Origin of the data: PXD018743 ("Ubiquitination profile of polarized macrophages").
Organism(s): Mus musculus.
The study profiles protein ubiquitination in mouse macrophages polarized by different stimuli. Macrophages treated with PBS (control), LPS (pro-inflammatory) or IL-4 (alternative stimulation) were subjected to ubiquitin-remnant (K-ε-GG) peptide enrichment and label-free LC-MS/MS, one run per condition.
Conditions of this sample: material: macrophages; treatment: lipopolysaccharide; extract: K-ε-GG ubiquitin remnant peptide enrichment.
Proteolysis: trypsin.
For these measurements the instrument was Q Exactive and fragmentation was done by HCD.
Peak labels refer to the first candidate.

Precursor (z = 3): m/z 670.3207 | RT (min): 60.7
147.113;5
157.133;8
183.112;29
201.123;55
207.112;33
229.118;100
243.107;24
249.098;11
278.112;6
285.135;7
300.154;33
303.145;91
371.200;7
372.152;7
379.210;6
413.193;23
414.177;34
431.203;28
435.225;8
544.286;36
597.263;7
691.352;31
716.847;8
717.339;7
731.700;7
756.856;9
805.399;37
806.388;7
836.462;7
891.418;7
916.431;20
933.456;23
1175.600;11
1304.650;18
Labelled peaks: 303.145 = y2 | 431.203 = y3 | 544.286 = y4 | 691.352 = y5 | 805.399 = y6 | 933.456 = y7 | 1175.600 = y8 | 716.847 = y10²⁺ | 229.118 = b2 | 300.154 = b3 | 285.135 = y2-H2O | 413.193 = y3-H2O | 414.177 = y3-NH3 | 916.431 = y7-NH3 | 201.123 = a2 | 243.107 = internal NQ | 278.112 = internal YN | 371.200 = internal K(+114.04)Q | 372.152 = internal NQE | 379.210 = internal IQH
First choice: LDAYNQEK(+114.04)QNFIQHF - 0.99
PTMs: a diglycine remnant of ubiquitin on K8
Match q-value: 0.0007
Taxon: Mus musculus
Observed mass: 2007.940 Da